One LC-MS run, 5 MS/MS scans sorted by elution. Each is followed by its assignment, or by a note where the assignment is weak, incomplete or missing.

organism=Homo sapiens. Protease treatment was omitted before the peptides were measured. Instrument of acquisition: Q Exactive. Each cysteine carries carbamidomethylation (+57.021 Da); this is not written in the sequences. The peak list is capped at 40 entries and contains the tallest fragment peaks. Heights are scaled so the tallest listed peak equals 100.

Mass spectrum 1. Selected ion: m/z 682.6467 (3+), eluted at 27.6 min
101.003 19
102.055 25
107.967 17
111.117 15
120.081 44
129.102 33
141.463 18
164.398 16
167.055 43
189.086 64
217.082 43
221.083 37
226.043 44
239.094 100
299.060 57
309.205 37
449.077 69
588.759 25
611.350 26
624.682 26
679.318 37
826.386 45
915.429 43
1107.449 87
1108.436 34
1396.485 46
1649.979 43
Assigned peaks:
102.055,E immonium
120.081,F immonium
189.086,a2
217.082,b2
679.318,y6
826.386,y7
915.429,y17^2
1107.449,b11
Best match: SETESRGSESGIFTNTKES
Confidence in the match: tentative
Observed mass: 2044.918 Da

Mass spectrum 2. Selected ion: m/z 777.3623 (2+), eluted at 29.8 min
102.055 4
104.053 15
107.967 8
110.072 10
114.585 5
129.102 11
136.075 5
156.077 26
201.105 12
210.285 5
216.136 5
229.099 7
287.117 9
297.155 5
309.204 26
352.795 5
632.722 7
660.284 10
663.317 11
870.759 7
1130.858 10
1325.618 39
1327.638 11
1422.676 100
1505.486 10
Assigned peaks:
104.053,M immonium
110.072,H immonium
156.077,y1
201.105,a2
229.099,b2
287.117,y2
297.155,internal-PAQ
660.284,y6
663.317,y12^2
1325.618,y12
1422.676,y13
Best match: MPPAQQQITSGQMH
Confidence in the match: good
Protein: Talin-1 (TLN1, Q9Y490)
Observed mass: 1552.710 Da

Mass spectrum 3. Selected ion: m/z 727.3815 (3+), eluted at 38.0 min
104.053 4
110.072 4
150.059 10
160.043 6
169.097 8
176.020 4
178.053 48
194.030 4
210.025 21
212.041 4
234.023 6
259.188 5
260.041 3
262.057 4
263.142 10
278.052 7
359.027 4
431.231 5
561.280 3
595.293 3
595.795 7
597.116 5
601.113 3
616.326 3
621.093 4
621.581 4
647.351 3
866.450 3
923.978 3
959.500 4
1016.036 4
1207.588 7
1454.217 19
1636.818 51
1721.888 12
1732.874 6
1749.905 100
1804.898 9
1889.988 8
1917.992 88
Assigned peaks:
104.053,M immonium
110.072,H immonium
150.059,y1
169.097,internal-PA
263.142,y2
431.231,y4
866.450,b16-H2O^2
923.978,b17^2
959.500,b18^2
1016.036,b19^2
1636.818,b15
1732.874,b16-NH3
1749.905,b16
1889.988,a18
1917.992,b18
Best match: [-17.0265]-QQYNRVGKVEHGSVALPAIM
Confidence in the match: good
Protein: Talin-1 (TLN1, Q9Y490)
Observed mass: 2179.123 Da

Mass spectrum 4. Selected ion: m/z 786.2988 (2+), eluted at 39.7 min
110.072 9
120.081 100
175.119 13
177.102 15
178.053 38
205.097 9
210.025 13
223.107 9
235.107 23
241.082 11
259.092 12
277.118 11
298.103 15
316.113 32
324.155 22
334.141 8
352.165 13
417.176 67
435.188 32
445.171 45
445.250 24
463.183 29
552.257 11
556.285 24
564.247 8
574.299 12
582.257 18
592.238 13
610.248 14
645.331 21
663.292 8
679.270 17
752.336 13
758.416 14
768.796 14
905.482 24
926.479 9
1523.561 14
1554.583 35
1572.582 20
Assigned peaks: none made
Best match: no reliable match
Observed mass: 1570.583 Da

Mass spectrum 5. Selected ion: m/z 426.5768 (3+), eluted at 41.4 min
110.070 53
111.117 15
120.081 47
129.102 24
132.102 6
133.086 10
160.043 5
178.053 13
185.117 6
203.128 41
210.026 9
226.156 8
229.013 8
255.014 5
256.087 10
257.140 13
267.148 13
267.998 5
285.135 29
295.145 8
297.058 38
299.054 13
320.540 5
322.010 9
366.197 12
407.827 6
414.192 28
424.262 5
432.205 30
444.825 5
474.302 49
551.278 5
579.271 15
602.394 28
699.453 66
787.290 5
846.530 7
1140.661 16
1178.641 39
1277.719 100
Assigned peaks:
110.070,H immonium
120.081,F immonium
226.156,internal-PK
257.140,a2
267.148,internal-FF-CO
285.135,b2
295.145,internal-FF
414.192,b3-H2O
432.205,b3
474.302,y4
551.278,a4
579.271,b4
602.394,y5
699.453,y6
846.530,y7
1140.661,y9
1277.719,p
Best match: HFFFPKSRIV
Confidence in the match: firm
Protein: Clusterin (CLU, P10909)
Observed mass: 1276.709 Da